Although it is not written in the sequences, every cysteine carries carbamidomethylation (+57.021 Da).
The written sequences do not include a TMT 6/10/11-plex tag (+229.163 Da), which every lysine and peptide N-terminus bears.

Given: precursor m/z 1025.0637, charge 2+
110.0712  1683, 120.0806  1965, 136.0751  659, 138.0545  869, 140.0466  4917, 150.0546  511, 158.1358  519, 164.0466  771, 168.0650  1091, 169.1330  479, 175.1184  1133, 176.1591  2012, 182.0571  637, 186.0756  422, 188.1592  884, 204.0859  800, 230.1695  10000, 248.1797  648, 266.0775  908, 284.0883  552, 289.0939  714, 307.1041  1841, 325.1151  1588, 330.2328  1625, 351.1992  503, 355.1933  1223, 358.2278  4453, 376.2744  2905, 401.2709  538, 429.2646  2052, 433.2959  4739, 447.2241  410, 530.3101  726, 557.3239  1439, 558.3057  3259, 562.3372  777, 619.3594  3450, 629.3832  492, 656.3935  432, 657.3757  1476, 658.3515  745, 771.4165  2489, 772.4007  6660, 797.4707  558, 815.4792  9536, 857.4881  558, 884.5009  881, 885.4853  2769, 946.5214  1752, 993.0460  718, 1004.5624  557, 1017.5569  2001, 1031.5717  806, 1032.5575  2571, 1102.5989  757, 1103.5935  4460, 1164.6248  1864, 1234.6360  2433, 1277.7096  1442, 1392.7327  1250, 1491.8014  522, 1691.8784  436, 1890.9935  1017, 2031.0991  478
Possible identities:
* QAQ[Deamidated]VDIFAMPVGEGK (confident)
Formula: C86[13C]8H151N19[15N]2O27S
Bonds covered: 13 of 14
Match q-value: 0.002
Protein match: Uncharacterized protein (NEMVEDRAFT_v1g207976, A7S7G8)
Organism: Nematostella vectensis
Order not shown by the fragments: P10-V11
Fragment annotation: immonium F (120.0806), intact tag (230.1695), a1 (330.2328), b1 (358.2278), y1 (376.2744), a2 (401.2709), b2 (429.2646), y2 (433.2959), int DIFA (447.2241), a3 (530.3101), b3 (558.3057), y3 (562.3372), y4 (619.3594), a4 (629.3832), b4 (657.3757), b5 (772.4007), y6-H2O (797.4707), y6 (815.4792), a6 (857.4881), b6 (885.4853), y7 (946.5214), a7 (1004.5624), y8 (1017.5569), b7 (1032.5575), b8 (1103.5935), y9 (1164.6248), b9 (1234.6360), y10 (1277.7096), y11 (1392.7327), y12 (1491.8014), y14 (1691.8784)

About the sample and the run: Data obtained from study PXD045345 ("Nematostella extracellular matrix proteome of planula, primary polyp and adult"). The origin of the sample is Nematostella vectensis. Experimental condition: material: decellularized mesoglea (extracellular matrix). Proteins were proteolysed with trypsin. Note that the instrument was Q Exactive.